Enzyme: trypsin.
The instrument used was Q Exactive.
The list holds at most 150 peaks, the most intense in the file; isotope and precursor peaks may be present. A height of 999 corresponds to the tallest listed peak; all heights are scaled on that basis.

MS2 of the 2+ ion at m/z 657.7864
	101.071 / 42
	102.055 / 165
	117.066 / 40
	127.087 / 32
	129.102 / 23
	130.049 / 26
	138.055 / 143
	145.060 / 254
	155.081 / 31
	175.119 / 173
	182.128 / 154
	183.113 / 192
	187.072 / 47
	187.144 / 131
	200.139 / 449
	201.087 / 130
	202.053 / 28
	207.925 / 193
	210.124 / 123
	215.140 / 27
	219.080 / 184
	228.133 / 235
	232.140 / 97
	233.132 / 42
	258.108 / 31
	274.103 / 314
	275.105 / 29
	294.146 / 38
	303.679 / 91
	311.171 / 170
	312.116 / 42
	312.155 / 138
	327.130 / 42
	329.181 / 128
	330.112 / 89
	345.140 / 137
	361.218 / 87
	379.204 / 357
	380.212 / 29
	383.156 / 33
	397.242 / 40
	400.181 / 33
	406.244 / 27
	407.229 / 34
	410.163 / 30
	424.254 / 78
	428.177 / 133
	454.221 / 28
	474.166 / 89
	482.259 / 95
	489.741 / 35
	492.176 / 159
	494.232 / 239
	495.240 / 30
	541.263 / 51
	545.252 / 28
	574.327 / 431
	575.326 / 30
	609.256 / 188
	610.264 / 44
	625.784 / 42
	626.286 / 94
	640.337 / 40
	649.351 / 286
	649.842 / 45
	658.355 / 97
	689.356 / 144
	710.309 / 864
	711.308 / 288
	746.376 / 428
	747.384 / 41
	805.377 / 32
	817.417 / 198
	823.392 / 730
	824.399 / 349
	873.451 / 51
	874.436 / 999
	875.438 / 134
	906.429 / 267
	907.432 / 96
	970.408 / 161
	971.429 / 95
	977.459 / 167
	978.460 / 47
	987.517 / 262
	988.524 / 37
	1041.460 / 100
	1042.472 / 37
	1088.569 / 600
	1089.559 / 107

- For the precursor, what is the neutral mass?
  1313.558 Da, where the mass equals 2 times (m/z − 1.00728).

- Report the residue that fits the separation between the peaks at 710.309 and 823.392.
  The gap is 113.083, which matches leucine or isoleucine (L/I), residue mass 113.084.

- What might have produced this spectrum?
  SGEAM[Oxidation]ITDDFGR
Probability: 99%
Alternatives: n/a

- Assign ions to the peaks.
  E immonium (102.055), a_2 (117.066), b_2 (145.060), y_1 (175.119), y_2 (232.140), int GEA (258.108), b_3 (274.103), b_3 M+1 (275.105), b_4-18 (327.130), b_4 (345.140), y_3 (379.204), b_5-64 (428.177), b_5-18 (474.166), b_5 (492.176), y_4 (494.232), y_4 M+1 (495.240), b_6-64 (541.263), y_5 (609.256), y_5 M+1 (610.264), precursor-64(2+) (625.784), y_6 (710.309), y_6 M+1 (711.308), y_7-18 (805.377), y_7 (823.392), y_7 M+1 (824.399), y_8-64 (906.429), y_8-64 M+1 (907.432), y_9-64 (977.459), y_9-64 M+1 (978.460), y_9 (1041.460), y_9 M+1 (1042.472)

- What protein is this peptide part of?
  DNA-directed RNA polymerase subunit beta' (rpoC, A0A2S8I1R0, Burkholderia cepacia), residues 985 to 996.